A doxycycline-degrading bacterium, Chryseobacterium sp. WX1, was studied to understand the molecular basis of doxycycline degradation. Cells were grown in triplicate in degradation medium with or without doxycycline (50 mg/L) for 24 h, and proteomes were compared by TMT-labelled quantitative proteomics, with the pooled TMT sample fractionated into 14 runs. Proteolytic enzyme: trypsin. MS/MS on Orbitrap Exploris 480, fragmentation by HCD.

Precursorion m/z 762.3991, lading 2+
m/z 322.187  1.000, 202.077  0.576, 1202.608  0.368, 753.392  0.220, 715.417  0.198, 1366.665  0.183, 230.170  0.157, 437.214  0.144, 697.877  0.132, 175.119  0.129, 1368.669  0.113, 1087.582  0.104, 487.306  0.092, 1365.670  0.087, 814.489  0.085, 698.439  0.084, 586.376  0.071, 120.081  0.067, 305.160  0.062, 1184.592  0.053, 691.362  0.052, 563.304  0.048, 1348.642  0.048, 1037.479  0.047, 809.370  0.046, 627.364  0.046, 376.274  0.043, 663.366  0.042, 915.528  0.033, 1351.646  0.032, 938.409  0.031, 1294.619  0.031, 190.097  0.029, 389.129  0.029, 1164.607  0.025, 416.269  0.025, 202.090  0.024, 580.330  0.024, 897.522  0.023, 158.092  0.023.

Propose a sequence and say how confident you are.
  EK[+229.1629]VEVTGDDFR: firm, 99%

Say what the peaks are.
* 120.081 = Imm-F
* 158.092 = y1-NH3
* 175.119 = y1
* 230.170 = tag ion
* 305.160 = y2-NH3
* 322.187 = y2
* 389.129 = int TGDD
* 437.214 = y3
* 487.306 = b2
* 586.376 = b3
* 697.877 = y10^2+
* 715.417 = b4
* 753.392 = precursor-H2O^2+
* 809.370 = y7
* 814.489 = b5
* 897.522 = b6-H2O
* 915.528 = b6
* 1037.479 = y9
* 1087.582 = b8
* 1184.592 = b9-H2O
* 1202.608 = b9

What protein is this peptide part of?
DNA gyrase subunit B (gyrB, A0A411DLW2, Chryseobacterium indologenes), residues 311 to 321.

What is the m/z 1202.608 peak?
Identity of m/z 1202.608: b9 - the first 9 residues (EKVEVTGDD), charge 1+.

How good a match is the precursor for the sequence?
+0.4 ppm, based on a calculated m/z of 762.3988.

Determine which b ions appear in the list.
b2, b3, b4, b5, b6, b8 and b9.